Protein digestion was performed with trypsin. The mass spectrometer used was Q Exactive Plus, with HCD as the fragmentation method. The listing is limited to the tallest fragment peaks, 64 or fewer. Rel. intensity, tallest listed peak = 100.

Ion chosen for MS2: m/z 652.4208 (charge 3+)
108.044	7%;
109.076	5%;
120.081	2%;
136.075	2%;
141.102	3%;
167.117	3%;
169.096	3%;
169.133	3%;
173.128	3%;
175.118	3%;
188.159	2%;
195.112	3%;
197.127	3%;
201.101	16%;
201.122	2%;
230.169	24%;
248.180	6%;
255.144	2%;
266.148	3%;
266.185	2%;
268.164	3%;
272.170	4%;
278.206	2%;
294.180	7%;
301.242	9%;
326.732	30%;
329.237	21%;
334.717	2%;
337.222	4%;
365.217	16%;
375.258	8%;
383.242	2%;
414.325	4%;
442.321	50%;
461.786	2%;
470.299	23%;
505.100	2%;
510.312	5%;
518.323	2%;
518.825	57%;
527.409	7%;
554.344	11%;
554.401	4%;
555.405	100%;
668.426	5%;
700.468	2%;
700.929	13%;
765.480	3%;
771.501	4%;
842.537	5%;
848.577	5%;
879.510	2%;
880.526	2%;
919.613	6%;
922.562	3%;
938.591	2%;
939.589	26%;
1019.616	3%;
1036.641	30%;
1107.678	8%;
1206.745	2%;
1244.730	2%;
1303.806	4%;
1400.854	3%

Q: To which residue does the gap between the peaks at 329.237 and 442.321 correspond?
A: Here the gap is 113.084, a match for leucine or isoleucine (L/I) with its residue mass of 113.084.

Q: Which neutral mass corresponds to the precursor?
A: The expression (m/z − 1.00728) × 3 evaluates to 1954.241 Da.

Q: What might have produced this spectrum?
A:
- (+229.16)-VLLPPVAPPAAAK(+229.16)PR - very strong

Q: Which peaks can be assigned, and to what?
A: int. AP-28 = 141.102, int. PP-28 = 167.117, int. AP = 169.096, int. PV-28 = 169.133, y1 = 175.118, int. PP = 195.112, int. PV = 197.127, whole tag = 230.169, y2-17 = 255.144, int. APP = 266.148, int. PVA = 268.164, y2 = 272.170, int. PPV = 294.180, a1 = 301.242, b1 = 329.237, int. PPVA = 365.217, a2 = 414.325, b2 = 442.321, y7-17(2+) = 461.786, y7(2+) = 470.299, y8-17(2+) = 510.312, y8(2+) = 518.825, a3 = 527.409, y9(2+) = 554.344, b3 = 555.405, int. PAAAK(+229.16) = 668.426, y4 = 700.468, y12(2+) = 700.929, int. PPAAAK(+229.16) = 765.480, y5 = 771.501, y6 = 842.537, b6 = 848.577, b7 = 919.613, y7-17 = 922.562, y7 = 939.589, y8-17 = 1019.616, y8 = 1036.641, y9 = 1107.678, y10 = 1206.745, y11 = 1303.806, y12 = 1400.854